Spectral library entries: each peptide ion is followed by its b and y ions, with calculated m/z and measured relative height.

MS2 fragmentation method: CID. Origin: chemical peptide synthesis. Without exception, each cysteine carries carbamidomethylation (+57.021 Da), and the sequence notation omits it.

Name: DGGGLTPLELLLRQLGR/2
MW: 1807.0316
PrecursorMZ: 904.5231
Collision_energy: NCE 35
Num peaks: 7
484.822 2 y8 2+
654.411 3 y11 2+
704.935 1 y12 2+
818.499 2 y15 2+
840.410 2 b9
847.010 100 y16 2+
968.636 2 y8

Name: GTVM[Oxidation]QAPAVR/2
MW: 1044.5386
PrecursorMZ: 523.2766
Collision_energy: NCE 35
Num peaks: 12
175.119 15 y1
394.708 45 y7 2+
405.180 10 b4
442.277 100 y4
444.242 65 y8 2+
494.766 10 y9 2+
513.314 55 y5
533.239 5 b5
604.276 45 b6
641.373 35 y6
788.408 20 y7
871.434 30 b9

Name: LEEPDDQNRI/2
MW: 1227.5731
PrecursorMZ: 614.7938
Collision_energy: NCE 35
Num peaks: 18
243.134 37 b2
288.203 4 y2
372.177 35 b3
380.683 1 y6 2+
402.246 9 y3
429.209 16 y7 2+
469.229 2 b4
493.731 21 y8 2+
530.305 13 y4
549.247 47 b9 2+
558.252 45 y9 2+
584.256 5 b5
645.331 9 y5
699.283 6 b6
760.358 4 y6
827.342 2 b7
857.411 100 y7
986.454 29 y8

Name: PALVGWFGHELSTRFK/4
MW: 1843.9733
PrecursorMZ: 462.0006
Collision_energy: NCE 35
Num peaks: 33
169.097 12 b2
213.459 5 y5 3+
282.181 9 b3
294.181 2 y2
339.854 10 y8 3+
358.861 12 y9 3+
376.227 9 y6 2+
381.250 9 b4
407.884 38 y10 3+
438.271 16 b5
440.748 10 y7 2+
450.282 5 y3
469.910 4 y11 3+
483.253 3 b9 2+
488.918 19 y12 3+
509.277 18 y8 2+
517.940 2 b14 3+
521.940 29 y13 3+
537.788 57 y9 2+
547.775 6 b10 2+
551.330 3 y4
559.635 25 y14 3+
566.963 5 b15 3+
583.314 14 y15 3+
611.322 98 y10 2+
624.350 19 b6
638.362 5 y5
704.362 15 y11 2+
732.873 100 y12 2+
751.446 3 y6
776.407 1 b14 2+
782.407 35 y13 2+
880.489 2 y7

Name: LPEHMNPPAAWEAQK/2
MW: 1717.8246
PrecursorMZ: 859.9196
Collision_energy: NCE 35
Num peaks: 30
346.208 5 y3
458.721 2 b8 2+
475.251 5 y4
477.246 6 b4
494.239 3 b9 2+
608.286 15 b5
621.800 2 y11 2+
622.798 2 b11 2+
661.330 10 y5
687.319 8 b12 2+
690.330 21 y12 2+
722.329 54 b6
722.838 22 b13 2+
732.367 7 y6
754.851 7 y13 2+
786.867 12 b14 2+
803.405 24 y7
819.382 6 b7
900.457 8 y8
987.472 4 b9
997.510 100 y9
1058.509 10 b10
1111.553 41 y10
1242.594 16 y11
1244.588 13 b11
1373.631 8 b12
1379.652 3 y12
1444.668 6 b13
1508.695 2 y13
1572.726 3 b14

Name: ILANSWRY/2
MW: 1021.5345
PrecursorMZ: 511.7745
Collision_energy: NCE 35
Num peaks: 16
182.081 4 y1
227.175 35 b2
298.213 8 b3
338.182 6 y2
398.690 4 y6 2+
412.255 12 b4
421.238 10 b7 2+
455.233 5 y7 2+
499.287 3 b5
524.262 14 y3
611.294 13 y4
685.367 1 b6
725.337 23 y5
796.374 100 y6
841.468 6 b7
909.458 6 y7

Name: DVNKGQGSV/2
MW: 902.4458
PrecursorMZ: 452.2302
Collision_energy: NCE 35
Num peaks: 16
205.118 7 y2
215.103 31 b2
262.140 14 y3
329.146 10 b3
345.182 6 y7 2+
350.175 2 b7 2+
390.198 4 y4
393.691 41 b8 2+
394.717 5 y8 2+
457.241 1 b4
514.262 2 b5
575.315 12 y6
642.321 31 b6
689.358 100 y7
699.342 12 b7
786.374 19 b8

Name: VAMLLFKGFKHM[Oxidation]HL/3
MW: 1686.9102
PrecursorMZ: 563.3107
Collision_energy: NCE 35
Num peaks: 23
171.113 3 b2
277.131 2 y4 2+
302.153 4 b3
414.713 1 y6 2+
415.237 4 b4
416.196 3 y3
430.757 2 b8 2+
443.224 3 y7 2+
504.291 7 b9 2+
507.271 51 y8 2+
528.321 5 b5
553.255 10 y4
580.805 13 y9 2+
637.347 38 y10 2+
675.390 1 b6
681.350 2 y5
693.889 42 y11 2+
710.386 3 b12 2+
759.410 100 y12 2+
778.915 17 b13 2+
794.928 42 y13 2+
885.440 3 y7
1007.575 1 b9

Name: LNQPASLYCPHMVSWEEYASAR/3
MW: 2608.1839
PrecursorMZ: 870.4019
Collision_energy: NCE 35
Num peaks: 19
356.193 4 b3
696.331 1 y6
706.826 1 b12 2+
724.399 3 b7
733.330 4 y12 2+
756.360 2 b13 2+
781.856 6 y13 2+
799.876 1 b14 2+
825.374 2 y7
861.872 8 y14 2+
943.403 17 y15 2+
999.945 4 y16 2+
1011.453 4 y8
1043.462 8 y17 2+
1078.980 3 y18 2+
1098.485 2 y9
1127.506 100 y19 2+
1182.525 4 b20 2+
1191.536 5 y20 2+

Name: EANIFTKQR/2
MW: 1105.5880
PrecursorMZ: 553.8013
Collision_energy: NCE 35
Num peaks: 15
175.119 4 y1
303.178 15 y2
315.130 17 b3
340.198 4 y5 2+
396.740 6 y6 2+
428.214 6 b4
431.272 15 y3
453.761 29 y7 2+
489.280 27 y8 2+
532.320 42 y4
575.282 2 b5
679.389 100 y5
792.473 15 y6
906.516 6 y7
932.484 4 b8

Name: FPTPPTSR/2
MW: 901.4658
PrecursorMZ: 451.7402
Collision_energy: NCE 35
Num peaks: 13
175.119 3 y1
230.629 5 y4 2+
245.128 29 b2
279.156 32 y5 2+
329.680 32 y6 2+
346.176 42 b3
363.199 5 y3
378.206 63 y7 2+
443.229 44 b4
460.251 35 y4
557.304 100 y5
658.352 73 y6
755.405 13 y7